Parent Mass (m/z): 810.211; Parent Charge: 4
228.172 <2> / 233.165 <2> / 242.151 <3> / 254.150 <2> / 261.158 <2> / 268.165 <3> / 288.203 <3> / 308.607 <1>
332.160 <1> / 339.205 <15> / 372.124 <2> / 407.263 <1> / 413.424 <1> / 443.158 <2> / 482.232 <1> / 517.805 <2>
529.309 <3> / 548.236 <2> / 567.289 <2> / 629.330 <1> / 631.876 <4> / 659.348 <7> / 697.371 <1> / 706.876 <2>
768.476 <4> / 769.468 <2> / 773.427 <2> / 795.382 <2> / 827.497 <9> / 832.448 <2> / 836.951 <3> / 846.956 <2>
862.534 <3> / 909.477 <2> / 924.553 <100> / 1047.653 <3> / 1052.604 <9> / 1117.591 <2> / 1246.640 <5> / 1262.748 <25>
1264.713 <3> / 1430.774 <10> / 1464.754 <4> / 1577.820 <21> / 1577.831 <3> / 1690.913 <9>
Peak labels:
y2: 288.203
y7: 827.497
y8: 924.553
y9: 1052.604
y11: 1262.748
y11++: 631.876
b11++: 567.289
b12: 1246.640
b13++: 659.348
b14: 1430.774
b15: 1577.831
b16: 1690.913
y9-H2O++: 517.805
b14-H2O++: 706.876
b16-H2O++: 836.951
int. LF-CO: 233.165
int. QL: 242.151
int. LF: 261.158
int. PQL: 339.205
Best match: LAEDGTLAHPQLALFIIATPLQPPSILEIR
Confidence: probable
Chemical formula: C150H245N37O42
Source protein: Aryl hydrocarbon receptor (ahr2, Q9YGV3)
Measured neutral mass: 3236.815 Da

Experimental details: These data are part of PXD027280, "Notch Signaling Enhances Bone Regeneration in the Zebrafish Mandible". The sample analysed here came from Danio rerio. Homogenized mandible tissue protein (200 µg) digested by FASP with LysC and trypsin, C18 desalted; nanoUPLC 180 min reversed-phase gradient on Q Exactive HF, positive ESI, Top15 data-dependent HCD. Recorded for this sample: material: regenerating mandible tissue. The protein sample was treated with trypsin for digestion. These spectra were measured on Q Exactive HF. Fragments with a clear isotope pattern were recalculated as singly charged ions.